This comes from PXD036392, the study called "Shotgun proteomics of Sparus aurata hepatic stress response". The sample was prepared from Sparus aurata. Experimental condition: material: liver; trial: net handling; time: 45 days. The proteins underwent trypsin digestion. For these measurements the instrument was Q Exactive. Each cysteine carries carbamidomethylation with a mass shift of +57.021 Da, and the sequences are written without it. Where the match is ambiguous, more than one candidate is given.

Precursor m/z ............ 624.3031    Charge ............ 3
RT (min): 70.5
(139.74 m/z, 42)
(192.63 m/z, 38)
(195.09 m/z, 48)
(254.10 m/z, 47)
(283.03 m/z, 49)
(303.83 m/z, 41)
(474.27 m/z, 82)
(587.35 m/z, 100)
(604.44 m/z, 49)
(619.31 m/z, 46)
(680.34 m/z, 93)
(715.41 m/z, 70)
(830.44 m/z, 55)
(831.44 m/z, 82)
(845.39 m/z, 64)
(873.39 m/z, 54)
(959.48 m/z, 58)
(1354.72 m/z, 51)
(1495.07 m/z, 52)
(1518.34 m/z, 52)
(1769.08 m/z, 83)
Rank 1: GHVTGIDMTEDQLEVAR, 90%
PTMs: none
Monoisotopic mass: 1869.8891 Da
Mass error: -0.9 ppm
Explained intensity: 40%
Cleavages seen: 7 of 16
Protein's organism: Sparus aurata
Measured neutral mass: 1869.887 Da
Peak annotations: y4 (474.27); y5 +L (587.35); y6 +Q (715.41); y7 +D (830.44); y8 +E (959.48); b2 +GH (195.09); b7 (680.34)